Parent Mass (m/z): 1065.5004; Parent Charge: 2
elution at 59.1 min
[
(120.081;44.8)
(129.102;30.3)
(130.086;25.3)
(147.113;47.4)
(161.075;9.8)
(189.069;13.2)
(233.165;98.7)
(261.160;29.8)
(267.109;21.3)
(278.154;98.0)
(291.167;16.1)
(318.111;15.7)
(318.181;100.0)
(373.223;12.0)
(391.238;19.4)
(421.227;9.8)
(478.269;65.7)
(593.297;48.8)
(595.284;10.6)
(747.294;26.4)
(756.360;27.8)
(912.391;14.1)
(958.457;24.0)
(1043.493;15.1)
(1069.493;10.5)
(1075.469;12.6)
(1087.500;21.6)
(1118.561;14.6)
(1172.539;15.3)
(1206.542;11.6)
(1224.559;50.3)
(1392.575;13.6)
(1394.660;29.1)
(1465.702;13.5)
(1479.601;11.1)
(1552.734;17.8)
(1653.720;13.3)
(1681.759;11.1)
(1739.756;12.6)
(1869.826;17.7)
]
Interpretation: FIGMESAGIHETTYN[+0.9840]SIMK
Probability correct: 0.99
Modifications: deamidation on N15
Chemical formula: C93H144N22O31S2
Theoretical neutral mass: 2128.9809 Da
Precursor mass error: +2.5 ppm
Explained intensity: 85%
Bonds covered: 14 of 18
Observed mass: 2128.986 Da
Assignments:
mz,ion
318.18,b3+
233.17,a2+
278.15,y2+
478.27,y4+
1224.56,y10+
593.30,y5+
147.11,y1+
120.08,imm(F)
129.10,y1-H2O+
261.16,b2+
1394.66,y12+
756.36,y6+
130.09,y1-NH3+
958.46,y8+
1087.50,y9+
267.11,HE internal
391.24,y3+
1552.73,y14+
1869.83,y17+
318.11,GME internal
1172.54,b11+
1043.49,b10+
1465.70,y13+
189.07,GM internal
1739.76,b16+
1206.54,y10-H2O+
1069.49,y9-H2O+
161.08,GM-CO internal

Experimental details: Biological source: Homo sapiens. A draft map of the human proteome built by deep proteomic profiling of 30 histologically normal human samples: 17 adult tissues, 7 fetal tissues and 6 purified primary blood cell types. Each sample was fractionated at protein level (SDS-PAGE gel) or peptide level (basic reversed-phase), and each fraction was analysed by high-resolution LC-MS/MS on two Orbitrap instruments. The sample: clinical group: histologically normal; time: adult; material: colon; extract: basic reversed-phase peptide fractionation; method: basic reversed-phase fractionation, LTQ Orbitrap Elite; fraction: 18. Fragmentation was done with HCD.